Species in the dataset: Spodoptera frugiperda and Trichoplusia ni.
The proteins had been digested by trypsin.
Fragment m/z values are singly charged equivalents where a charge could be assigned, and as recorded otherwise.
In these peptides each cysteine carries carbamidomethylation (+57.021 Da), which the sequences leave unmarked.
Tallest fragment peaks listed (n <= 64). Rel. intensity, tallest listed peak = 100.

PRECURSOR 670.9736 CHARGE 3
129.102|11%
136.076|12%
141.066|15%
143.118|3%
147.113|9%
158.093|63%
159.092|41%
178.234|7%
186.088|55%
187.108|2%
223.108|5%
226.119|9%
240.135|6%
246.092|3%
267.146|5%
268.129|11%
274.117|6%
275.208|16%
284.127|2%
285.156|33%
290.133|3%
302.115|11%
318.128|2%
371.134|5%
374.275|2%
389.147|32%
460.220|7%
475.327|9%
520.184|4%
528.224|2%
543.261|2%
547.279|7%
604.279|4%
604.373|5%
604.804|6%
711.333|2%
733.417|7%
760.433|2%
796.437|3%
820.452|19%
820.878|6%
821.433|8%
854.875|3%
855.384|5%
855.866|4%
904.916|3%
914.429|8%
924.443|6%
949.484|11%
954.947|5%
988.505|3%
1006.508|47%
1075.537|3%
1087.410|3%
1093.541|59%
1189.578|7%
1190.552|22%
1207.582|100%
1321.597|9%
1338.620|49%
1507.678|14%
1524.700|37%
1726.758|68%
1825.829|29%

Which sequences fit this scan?
NAVSDWMNSGESEETVKK - 0.99

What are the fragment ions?
129.102,y1-H2O
147.113,y1
158.093,a2
159.092,immonium W
186.088,b2
187.108,int VS
246.092,int MN
267.146,b3-H2O
268.129,b3-NH3
274.117,int DW-CO
275.208,y2
285.156,b3
290.133,int WM-CO
302.115,int DW
318.128,int WM
371.134,int SDW-H2O
374.275,y3
389.147,int SDW
475.327,y4
520.184,int SDWM
547.279,y10 2+
604.373,y5
733.417,y6
820.452,y7
854.875,y15-H2O 2+
904.916,y16-NH3 2+
949.484,y8
988.505,y9-H2O
1006.508,y9
1075.537,y10-H2O
1093.541,y10
1189.578,y11-H2O
1190.552,y11-NH3
1207.582,y11
1321.597,y12-NH3
1338.620,y12
1507.678,y13-NH3
1524.700,y13
1726.758,y15
1825.829,y16

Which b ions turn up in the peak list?
b2 and b3.

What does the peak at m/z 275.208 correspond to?
Identity of m/z 275.208: y2 - the last 2 residues (KK), charge 1+.

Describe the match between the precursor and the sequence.
The theoretical m/z is 670.9740, which gives an error of -0.5 ppm.